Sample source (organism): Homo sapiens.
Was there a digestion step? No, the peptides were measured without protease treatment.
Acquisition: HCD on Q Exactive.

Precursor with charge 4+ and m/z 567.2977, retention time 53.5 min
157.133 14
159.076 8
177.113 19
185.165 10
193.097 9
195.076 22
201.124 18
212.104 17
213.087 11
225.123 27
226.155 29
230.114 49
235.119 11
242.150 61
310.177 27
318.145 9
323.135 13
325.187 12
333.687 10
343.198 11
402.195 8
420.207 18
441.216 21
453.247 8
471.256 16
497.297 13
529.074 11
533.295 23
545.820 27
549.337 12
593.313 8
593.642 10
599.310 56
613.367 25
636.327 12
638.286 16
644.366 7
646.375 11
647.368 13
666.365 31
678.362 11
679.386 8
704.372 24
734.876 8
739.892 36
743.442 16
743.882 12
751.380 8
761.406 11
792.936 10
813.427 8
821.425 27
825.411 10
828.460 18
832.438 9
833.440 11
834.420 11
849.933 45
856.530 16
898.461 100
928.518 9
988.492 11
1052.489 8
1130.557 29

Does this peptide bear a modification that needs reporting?
No modifications to list.

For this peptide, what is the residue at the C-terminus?
Lysine (K).

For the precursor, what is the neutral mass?
Subtract 1.00728 from the m/z and multiply the result by 4: 2265.162 Da.

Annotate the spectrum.
y2 +YK 310.177; y3 +M 441.216; y5 +PK 666.365; y5²⁺ 333.687; y12²⁺ 704.372; y13²⁺ +A 739.892; y14²⁺ +Y 821.425; y15²⁺ +G 849.933; y16²⁺ +P 898.461; y16³⁺ 599.310; b2 +IQ 242.150; b3 +T 343.198; b4 +Q 471.256; b2-NH3 225.123; b3-H2O 325.187; b4-H2O 453.247; internal QT-H2O 212.104; internal PK 226.155; internal QT 230.114; internal PGY 318.145

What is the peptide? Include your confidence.
IQTQPGYANTLRDAAPKMYK
Confidence: 99%

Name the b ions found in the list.
b2, b3 and b4.